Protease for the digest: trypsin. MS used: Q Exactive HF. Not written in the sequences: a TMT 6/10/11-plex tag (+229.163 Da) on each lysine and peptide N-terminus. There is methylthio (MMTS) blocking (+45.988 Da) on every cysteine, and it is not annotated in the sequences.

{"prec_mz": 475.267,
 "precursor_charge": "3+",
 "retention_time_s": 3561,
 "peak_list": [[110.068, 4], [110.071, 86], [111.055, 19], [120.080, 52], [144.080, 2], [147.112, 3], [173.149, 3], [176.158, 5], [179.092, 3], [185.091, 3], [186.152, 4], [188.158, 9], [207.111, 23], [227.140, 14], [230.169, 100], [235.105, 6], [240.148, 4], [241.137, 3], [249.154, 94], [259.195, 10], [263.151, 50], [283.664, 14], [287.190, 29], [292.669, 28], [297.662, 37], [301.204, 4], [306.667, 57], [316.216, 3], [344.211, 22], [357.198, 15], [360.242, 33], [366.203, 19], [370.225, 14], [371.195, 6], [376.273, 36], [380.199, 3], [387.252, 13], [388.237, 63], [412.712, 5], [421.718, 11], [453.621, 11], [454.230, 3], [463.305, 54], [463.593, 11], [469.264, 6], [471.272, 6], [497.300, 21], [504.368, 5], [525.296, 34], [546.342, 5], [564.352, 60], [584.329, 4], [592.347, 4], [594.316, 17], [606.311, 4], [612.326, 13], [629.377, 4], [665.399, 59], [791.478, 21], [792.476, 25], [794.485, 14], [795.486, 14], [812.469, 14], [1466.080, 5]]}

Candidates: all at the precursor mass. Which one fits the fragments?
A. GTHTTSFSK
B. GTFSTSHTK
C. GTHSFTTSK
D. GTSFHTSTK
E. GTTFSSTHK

Pick C, GTHSFTTSK.

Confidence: very high, 99%
Assigned peaks: 230.169 intact tag; 110.071 imm. H; 388.237 b(2); 564.352 y(3); 665.399 y(4); 306.667 b(4)++; 463.305 y(2); 120.080 imm. F; 263.151 b(3)++; 297.662 b(4)-H2O++; 376.273 y(1); 525.296 b(3); 360.242 a(2); 287.190 b(1); 207.111 internal SF-CO; 497.300 a(3); 594.316 b(4)-H2O; 812.469 y(5); 370.225 b(2)-H2O; 612.326 b(4); 421.718 b(6)-H2O++; 259.195 a(1); 235.105 internal SF; 469.264 prec-H2O+++; 371.195 b(5)-H2O++; 546.342 y(3)-H2O; 584.329 a(4); 380.199 b(5)++